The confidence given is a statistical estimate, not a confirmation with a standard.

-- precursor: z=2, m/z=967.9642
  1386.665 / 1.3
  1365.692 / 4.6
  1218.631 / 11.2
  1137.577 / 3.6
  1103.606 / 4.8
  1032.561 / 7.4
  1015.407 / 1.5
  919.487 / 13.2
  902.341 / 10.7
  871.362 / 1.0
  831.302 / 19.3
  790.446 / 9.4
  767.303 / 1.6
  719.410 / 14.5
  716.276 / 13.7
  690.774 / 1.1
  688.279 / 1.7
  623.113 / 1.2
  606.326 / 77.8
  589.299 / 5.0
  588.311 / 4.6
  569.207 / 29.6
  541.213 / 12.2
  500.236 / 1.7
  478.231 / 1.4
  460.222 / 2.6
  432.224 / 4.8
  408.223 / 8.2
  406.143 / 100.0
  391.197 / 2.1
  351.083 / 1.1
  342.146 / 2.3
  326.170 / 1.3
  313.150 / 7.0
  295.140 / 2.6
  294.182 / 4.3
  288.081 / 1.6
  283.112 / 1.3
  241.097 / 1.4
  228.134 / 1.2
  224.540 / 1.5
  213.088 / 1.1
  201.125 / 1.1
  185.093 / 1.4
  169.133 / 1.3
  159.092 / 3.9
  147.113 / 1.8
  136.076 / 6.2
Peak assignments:
m/z 136.08: immonium Y
m/z 147.11: y1
m/z 294.18: y2
m/z 295.14: int(PTN-18)
m/z 313.15: int(PTN)
m/z 391.20: y3-17
m/z 408.22: y3
m/z 460.22: int(PTNF)
m/z 588.31: y5-18
m/z 589.30: y5-17
m/z 606.33: y5
m/z 719.41: y6
m/z 790.45: y7
m/z 919.49: y8
m/z 1032.56: y9
m/z 1103.61: y10
m/z 1218.63: y11
m/z 1365.69: y12
Sequences that fit:
1. QFMYFDALEALPTNFK (probable, 90%)
Modifications: none | Mass error: -7.5 ppm | Explained intensity: 45% | Bond coverage: 11 of 15 | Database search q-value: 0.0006 | Source protein: Ubiquitin-activating enzyme E1 1 (SMACR_01774, A0A8S9A3E3) | Species: Sordaria macrospora | Order taken from the database: Q1-Y4, P12-T13

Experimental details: Material from Sordaria macrospora was analysed. Conditions of this sample: material: mycelium; medium: biomalt maize medium (BMM), liquid; time: 3 days growth; extract: anti-TagRFP-T pulldown, in-gel tryptic digest. Proteins were digested with trypsin. Mass spectrometer: Q Exactive HF. Charge deconvolution was applied to those fragments whose charge was readable.